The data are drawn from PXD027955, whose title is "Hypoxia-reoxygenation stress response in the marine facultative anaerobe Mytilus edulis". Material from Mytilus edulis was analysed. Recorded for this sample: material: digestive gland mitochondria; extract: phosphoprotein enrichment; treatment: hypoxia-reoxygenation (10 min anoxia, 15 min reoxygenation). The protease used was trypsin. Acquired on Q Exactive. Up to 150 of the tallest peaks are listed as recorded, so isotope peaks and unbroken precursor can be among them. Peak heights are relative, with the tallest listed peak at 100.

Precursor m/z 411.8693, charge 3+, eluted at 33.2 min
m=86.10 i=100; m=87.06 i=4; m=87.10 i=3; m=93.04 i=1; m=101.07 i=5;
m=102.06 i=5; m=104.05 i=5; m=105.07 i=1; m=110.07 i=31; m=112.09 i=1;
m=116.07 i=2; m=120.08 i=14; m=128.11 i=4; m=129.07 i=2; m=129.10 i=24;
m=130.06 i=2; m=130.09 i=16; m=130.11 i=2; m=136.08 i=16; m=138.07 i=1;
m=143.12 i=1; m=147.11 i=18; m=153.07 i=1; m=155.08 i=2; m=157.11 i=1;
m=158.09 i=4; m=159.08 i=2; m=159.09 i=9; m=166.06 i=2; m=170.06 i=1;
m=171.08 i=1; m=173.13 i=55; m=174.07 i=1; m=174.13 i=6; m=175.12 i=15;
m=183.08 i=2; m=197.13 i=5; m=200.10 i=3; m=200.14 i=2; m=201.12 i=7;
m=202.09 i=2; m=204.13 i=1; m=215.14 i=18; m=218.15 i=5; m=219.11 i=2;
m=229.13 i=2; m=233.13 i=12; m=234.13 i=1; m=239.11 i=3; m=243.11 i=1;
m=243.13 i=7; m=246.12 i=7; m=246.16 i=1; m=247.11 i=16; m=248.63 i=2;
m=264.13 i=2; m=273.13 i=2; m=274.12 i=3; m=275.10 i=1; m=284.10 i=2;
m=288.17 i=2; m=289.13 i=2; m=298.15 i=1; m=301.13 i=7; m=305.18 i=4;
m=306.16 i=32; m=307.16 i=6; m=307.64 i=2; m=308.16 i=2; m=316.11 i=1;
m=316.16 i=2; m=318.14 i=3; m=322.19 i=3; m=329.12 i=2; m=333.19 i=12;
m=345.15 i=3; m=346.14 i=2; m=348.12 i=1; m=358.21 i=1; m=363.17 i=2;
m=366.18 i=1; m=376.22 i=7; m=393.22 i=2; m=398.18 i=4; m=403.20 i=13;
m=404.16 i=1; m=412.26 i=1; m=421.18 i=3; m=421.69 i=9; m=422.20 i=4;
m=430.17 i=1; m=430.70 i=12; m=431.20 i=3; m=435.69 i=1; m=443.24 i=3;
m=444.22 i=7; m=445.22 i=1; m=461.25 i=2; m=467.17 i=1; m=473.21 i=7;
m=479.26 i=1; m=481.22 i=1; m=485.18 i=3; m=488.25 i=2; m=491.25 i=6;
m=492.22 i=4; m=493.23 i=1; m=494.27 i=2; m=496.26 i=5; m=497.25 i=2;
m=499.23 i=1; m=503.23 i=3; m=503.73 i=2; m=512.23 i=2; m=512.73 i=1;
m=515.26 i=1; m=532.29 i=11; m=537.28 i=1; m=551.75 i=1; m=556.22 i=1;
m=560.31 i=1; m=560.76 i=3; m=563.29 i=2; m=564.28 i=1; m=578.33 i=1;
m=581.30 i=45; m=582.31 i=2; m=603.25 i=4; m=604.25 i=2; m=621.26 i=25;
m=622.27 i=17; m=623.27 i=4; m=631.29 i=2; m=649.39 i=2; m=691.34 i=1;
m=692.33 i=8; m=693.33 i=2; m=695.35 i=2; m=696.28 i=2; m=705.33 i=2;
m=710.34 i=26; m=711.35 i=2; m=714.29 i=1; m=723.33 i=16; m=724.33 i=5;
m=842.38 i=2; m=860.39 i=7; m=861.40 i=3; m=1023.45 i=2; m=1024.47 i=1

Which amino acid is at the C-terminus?
Lysine, written K.

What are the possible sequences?
- IPYHTMDASAK	99%

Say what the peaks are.
y1 = 147.11, y2 = 218.15, y3 = 305.18, y4 = 376.22, y5 = 491.25, y5^2 = 246.12, y7 = 723.33, y8 = 860.39, y8^2 = 430.70, y9 = 1023.45, y9^2 = 512.23, y10^2 = 560.76, y1-18 = 129.10, y1-17 = 130.09, y2-18 = 200.14, y2-17 = 201.12, y4-18 = 358.21, y7-18 = 705.33, y8-18 = 842.38, y8-18^2 = 421.69, y9-18^2 = 503.23, y10-18^2 = 551.75, int. TMD = 348.12, int. PYH = 398.18, int. HTMD = 485.18, int. PYHT = 499.23, Imm-L/I = 86.10, Imm-M = 104.05, Imm-H = 110.07, Imm-Y = 136.08, Imm-L/I 13C = 87.10, y1-18 13C = 130.11, y8-18^2 13C = 422.20, y8^2 13C = 431.20, y9-18^2 13C = 503.73, y9^2 13C = 512.73, y7 13C = 724.33, y8 13C = 861.40
Further peaks fit a co-eluting peptide: IESTFAR, 2+, precursor 412.22. Ions: y1 = 175.12, b2 = 243.13, y2 = 246.16, y3 = 393.22, y4 = 494.27, y5 = 581.30, y6 = 710.34